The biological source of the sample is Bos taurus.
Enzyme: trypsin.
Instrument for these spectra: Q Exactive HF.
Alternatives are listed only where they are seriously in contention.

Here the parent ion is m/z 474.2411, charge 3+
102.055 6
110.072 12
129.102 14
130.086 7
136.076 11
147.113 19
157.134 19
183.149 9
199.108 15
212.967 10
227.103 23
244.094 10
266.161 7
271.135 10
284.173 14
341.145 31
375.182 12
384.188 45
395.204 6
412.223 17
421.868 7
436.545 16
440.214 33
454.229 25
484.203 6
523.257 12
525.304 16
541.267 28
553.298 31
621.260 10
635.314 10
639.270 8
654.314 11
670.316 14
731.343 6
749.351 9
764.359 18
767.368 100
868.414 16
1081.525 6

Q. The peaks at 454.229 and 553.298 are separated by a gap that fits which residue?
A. They sit 99.069 apart, and that matches valine (V) (residue mass 99.068).

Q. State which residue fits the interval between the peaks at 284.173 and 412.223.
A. Here the gap is 128.050, a match for glutamine (Q) with its residue mass of 128.059.

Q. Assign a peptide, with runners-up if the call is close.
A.
1. LPENVTPEEQHK, near certain, 99%

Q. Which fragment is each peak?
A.
imm. E	102.06
imm. H	110.07
y(1)-H2O	129.10
y(1)-NH3	130.09
y(1)	147.11
a(2)	183.15
int. TP	199.11
int. PE	227.10
int. EN	244.09
y(2)-H2O	266.16
y(2)	284.17
int. PEN	341.15
y(6)-H2O^2+	375.18
y(6)^2+	384.19
y(3)-NH3	395.20
y(3)	412.22
y(11)^3+	436.55
int. PENV	440.21
b(4)	454.23
int. PEEQ	484.20
y(4)-H2O	523.26
a(5)	525.30
y(4)	541.27
b(5)	553.30
int. PEEQH	621.26
y(11)^2+	654.31
y(5)	670.32
y(6)-H2O	749.35
y(6)	767.37
y(7)	868.41
y(9)	1081.53